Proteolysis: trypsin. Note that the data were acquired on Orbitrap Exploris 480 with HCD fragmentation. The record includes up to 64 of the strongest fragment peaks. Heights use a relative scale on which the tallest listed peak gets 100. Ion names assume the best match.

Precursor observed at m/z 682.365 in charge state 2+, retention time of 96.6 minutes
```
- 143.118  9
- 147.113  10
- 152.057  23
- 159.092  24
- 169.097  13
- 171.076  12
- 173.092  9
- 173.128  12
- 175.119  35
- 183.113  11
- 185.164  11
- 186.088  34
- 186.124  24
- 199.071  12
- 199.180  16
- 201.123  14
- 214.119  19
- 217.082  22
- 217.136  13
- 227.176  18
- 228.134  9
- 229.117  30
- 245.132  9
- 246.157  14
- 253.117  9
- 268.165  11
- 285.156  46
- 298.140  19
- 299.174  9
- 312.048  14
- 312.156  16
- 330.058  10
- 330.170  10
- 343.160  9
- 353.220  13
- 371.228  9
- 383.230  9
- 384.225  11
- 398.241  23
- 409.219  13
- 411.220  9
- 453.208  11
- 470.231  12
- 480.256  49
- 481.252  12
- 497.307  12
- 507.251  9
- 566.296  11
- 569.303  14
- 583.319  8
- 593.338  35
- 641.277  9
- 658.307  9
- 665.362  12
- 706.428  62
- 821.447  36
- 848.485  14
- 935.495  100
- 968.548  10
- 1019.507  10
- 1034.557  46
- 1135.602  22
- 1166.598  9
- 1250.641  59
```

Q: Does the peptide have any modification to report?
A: Modified: yes (deamidation on N2).

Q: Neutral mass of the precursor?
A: 1362.715 Da, the result of (m/z minus 1.00728) times 2.

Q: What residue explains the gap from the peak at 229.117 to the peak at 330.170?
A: The gap equals 101.053 and corresponds to threonine (T), which has a residue mass of 101.048.

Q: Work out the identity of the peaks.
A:
175.119  y(1)
186.124  int VN-CO
199.071  int N[Deamidated]T-H2O
199.180  int LI-CO
201.123  a(2)
214.119  int VN
217.082  int N[Deamidated]T
227.176  int LI
229.117  b(2)
246.157  y(2)
312.156  b(3)-H2O
330.170  b(3)
343.160  int NDL
409.219  y(3)
411.220  b(4)-H2O
480.256  y(4)
593.338  y(5)
641.277  b(6)-NH3
658.307  b(6)
706.428  y(6)
821.447  y(7)
935.495  y(8)
1034.557  y(9)
1135.602  y(10)
1250.641  y(11)

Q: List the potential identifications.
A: IN[Deamidated]TVNDLIAYAR (prob. 99%)